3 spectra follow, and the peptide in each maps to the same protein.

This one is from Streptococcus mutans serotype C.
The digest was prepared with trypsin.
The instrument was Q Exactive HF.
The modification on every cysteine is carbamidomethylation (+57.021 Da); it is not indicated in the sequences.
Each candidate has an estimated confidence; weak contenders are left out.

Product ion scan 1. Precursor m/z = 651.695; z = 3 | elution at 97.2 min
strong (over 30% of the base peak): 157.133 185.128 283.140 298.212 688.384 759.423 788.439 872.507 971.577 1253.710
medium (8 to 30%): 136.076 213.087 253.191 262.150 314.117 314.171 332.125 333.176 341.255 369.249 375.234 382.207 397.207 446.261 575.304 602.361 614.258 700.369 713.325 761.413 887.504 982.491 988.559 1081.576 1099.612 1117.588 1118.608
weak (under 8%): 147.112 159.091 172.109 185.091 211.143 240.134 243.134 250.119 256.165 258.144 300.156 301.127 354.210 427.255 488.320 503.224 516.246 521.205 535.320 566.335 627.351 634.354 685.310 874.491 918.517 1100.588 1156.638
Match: LALAPSM[+15.9949]PGQVIALELGEK
ID confidence: almost certain, 99%
Fragment annotation: y1 at 147.112; a2 at 157.133; internal PS at 185.091; b2 at 185.128; internal LE at 243.134; internal ALA at 256.165; y2-H2O at 258.144; internal PGQ at 283.140; b3 at 298.212; internal ELG at 300.156; internal PSM[+15.9949]-H2O at 314.117; internal PSM[+15.9949] at 332.125; y3 at 333.176; a4 at 341.255; b4 at 369.249; internal PGQV at 382.207; internal IALE at 427.255; y4 at 446.261; b6-H2O at 535.320; y5 at 575.304; internal PSM[+15.9949]PGQ at 614.258; y12^2+ at 627.351; y6 at 688.384; b7 at 700.369; y7 at 759.423; y8 at 872.507; y9 at 971.577; b10 at 982.491; b11 at 1081.576; y12 at 1253.710
Apparently also in the isolation window: ALETVWNIISR (2+), giving y2 at 262.150; b3 at 314.171; y3 at 375.234; y4 at 488.320; y5 at 602.361; y6 at 788.439; y7 at 887.504; y8 at 988.559

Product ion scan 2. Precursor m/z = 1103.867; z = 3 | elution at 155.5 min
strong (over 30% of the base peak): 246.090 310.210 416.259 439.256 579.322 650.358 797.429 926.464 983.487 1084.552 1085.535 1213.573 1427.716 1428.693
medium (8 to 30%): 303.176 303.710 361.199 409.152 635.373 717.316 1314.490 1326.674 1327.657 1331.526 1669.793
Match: MNYSIDSNMQFPLVEITLETGEFAYIQR
ID confidence: almost certain, 99%
Fragment annotation: b2 at 246.090; y2 at 303.176; internal PLV at 310.210; b3 at 409.152; y3 at 416.259; internal PLVE at 439.256; y4 at 579.322; y5 at 650.358; y6 at 797.429; y7 at 926.464; y8 at 983.487; y9 at 1084.552; y10 at 1213.573; b11-NH3 at 1314.490; y11 at 1326.674; b11 at 1331.526; y12 at 1427.716

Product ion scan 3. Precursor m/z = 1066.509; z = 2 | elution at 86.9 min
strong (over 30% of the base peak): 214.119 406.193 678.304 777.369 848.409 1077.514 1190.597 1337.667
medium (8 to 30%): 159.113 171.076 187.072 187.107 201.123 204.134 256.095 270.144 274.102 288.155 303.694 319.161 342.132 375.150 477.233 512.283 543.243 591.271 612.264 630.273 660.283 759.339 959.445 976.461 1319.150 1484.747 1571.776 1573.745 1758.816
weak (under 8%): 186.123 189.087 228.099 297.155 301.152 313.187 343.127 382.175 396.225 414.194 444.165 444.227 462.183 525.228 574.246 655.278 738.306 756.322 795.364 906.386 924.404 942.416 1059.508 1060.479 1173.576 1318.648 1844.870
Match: SVTSGESFFITQAVSNASDGK
ID confidence: almost certain, 99%
Fragment annotation: a2 at 159.113; internal TS-H2O at 171.076; y2-H2O at 186.123; internal GE at 187.072; b2 at 187.107; internal TS at 189.087; internal VT at 201.123; y2 at 204.134; internal SGE-H2O at 256.095; b3-H2O at 270.144; internal SGE at 274.102; b3 at 288.155; y3-H2O at 301.152; y3 at 319.161; internal TSGE at 375.150; internal SFF at 382.175; y4 at 406.193; b5-H2O at 414.194; y5 at 477.233; b6-H2O at 543.243; y6-NH3 at 574.246; y6 at 591.271; b7-H2O at 630.273; y7 at 678.304; y8 at 777.369; y9 at 848.409; b9-H2O at 924.404; b9 at 942.416; y10-NH3 at 959.445; y10 at 976.461; y11-H2O at 1059.508; y11-NH3 at 1060.479; y11 at 1077.514; y12-NH3 at 1173.576; y12 at 1190.597; y13 at 1337.667; y14 at 1484.747; y15 at 1571.776; y18 at 1844.870

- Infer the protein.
  TIGR00266 family protein (IGS65_006225, A0AAX1K0N3).

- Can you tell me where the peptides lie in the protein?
  MNYSIDSNMQFPLVEITLETGEFAYIQR (6-33), SVTSGESFFITQAVSNASDGK (66-86), LALAPSMPGQVIALELGEK (87-105).

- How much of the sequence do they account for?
  The sequence coverage is 68 of 237 residues, equal to 29%.